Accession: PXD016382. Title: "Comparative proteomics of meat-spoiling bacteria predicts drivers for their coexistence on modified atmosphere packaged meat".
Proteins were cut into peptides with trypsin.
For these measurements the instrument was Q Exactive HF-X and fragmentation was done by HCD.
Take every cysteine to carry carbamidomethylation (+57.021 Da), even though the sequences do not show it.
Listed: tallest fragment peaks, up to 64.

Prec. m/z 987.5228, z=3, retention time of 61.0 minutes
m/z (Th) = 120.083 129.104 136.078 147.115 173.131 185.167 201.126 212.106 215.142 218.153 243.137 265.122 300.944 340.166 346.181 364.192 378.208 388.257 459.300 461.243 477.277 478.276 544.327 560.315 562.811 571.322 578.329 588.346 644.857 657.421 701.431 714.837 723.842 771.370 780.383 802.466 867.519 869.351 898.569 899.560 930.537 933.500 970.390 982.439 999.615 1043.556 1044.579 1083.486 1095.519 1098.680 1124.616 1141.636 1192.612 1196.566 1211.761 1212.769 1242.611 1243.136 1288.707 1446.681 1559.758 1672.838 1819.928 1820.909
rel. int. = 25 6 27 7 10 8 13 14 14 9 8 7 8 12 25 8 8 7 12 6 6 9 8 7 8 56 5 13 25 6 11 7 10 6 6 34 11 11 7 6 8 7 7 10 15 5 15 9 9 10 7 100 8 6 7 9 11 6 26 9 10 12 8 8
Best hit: VTYLTPNEHEFDLLFPNQTLEAGLAK, very high
Mods: none
Molecular formula: C136H206N32O42
Matched intensity: 70%
Species: Carnobacterium divergens
Order not shown by the fragments: V1-T2, P6-D12, Q18-T19, G23-L24
Annotated peaks: y11 at 1141.636, y11++ at 571.322, imm Y at 136.078, y12 at 1288.707, imm F at 120.083, b3-H2O at 346.181, y12++ at 644.857, y10 at 1044.579, int(PN) at 212.106, int(LT) at 215.142, b2 at 201.126, y6 at 588.346, y5 at 459.300, int(PNQ) at 340.166, b14 at 1672.838, y7 at 701.431, b13 at 1559.758, a2 at 173.131, b12++ at 723.842, y2 at 218.153, b12 at 1446.681, y9 at 930.537, b3 at 364.192, y11-NH3++ at 562.811, int(LE) at 243.137, int(TYL) at 378.208, b15 at 1819.928, y1 at 147.115, b5-H2O at 560.315, y4 at 388.257, int(TY) at 265.122, y11-NH3 at 1124.616, b12-H2O++ at 714.837, y1-H2O at 129.104, b4 at 477.277, b13-H2O++ at 771.370, b13++ at 780.383, b5 at 578.329